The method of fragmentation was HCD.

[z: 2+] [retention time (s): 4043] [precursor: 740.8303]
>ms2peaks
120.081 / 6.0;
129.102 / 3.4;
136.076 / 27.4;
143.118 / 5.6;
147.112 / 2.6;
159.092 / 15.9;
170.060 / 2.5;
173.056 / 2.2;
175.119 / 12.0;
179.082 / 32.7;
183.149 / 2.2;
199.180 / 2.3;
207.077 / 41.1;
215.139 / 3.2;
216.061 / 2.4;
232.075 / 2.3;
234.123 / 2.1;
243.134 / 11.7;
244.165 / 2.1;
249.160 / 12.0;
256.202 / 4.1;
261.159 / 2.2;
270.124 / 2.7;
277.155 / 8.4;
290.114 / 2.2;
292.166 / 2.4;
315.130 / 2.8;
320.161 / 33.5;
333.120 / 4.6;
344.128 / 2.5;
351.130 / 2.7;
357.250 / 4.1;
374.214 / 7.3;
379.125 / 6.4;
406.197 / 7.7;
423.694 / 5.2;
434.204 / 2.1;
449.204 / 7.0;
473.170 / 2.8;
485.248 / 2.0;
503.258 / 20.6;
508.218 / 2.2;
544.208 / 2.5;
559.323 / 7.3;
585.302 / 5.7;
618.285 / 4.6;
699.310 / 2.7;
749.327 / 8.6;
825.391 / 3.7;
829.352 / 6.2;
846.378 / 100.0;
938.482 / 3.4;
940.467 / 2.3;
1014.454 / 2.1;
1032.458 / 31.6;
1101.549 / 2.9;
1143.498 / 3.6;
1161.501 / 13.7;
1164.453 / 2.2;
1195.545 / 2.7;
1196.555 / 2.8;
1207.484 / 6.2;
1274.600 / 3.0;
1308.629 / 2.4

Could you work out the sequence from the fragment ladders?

The 2+ precursor ion, m/z 740.8303, has neutral mass 1479.646 Da.

y fragments, read from the C-terminus, starting with one water and one proton (19.018):
y1 175.119: +156.101 = R
y3 374.214: +199.095 = a gap (could be A + Q, in either order)
y4 503.258: +129.044 = E
y5 618.285: +115.027 = D
y6 749.327: +131.042 = M
y7 846.378: +97.051 = P
y8 1032.458: +186.080 = W
y9 1161.501: +129.043 = E
Difference between MH+ and the last y ion: 319.15 = a gap (could be R + Y, in either order)

We read the b series from the N-terminus, starting from a proton (1.007):
b1 207.077: +206.070 = Y with the terminal +43.01
b2 320.161: +113.084 = L/I
b3 449.204: +129.043 = E

These steps get as far as (carb)-YLEWPMDE[199.095]R, leaving the gaps open. Mass does not tell L from I, so L stands for either.

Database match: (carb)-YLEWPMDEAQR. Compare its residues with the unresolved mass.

AQ weighs 199.096, for the gap of 199.095.
Peptide mass: 1479.645 Da (calculated).

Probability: 99%
Peak identities: 175.12 y(1) | 374.21 y(3) | 503.26 y(4) | 618.29 y(5) | 749.33 y(6) | 846.38 y(7) | 423.69 y(7)(2+) | 1032.46 y(8) | 1161.50 y(9) | 207.08 b(1) | 320.16 b(2) | 449.20 b(3) | 485.25 y(4)-18 | 829.35 y(7)-17 | 1014.45 y(8)-18 | 508.22 y(8)-17(2+) | 1143.50 y(9)-18 | 179.08 a(1) | 292.17 a(2) | 215.14 int(LE-28) | 243.13 int(LE) | 344.13 int(PMD) | 473.17 int(PMDE) | 544.21 int(PMDEA) | 136.08 imm Y | 159.09 imm W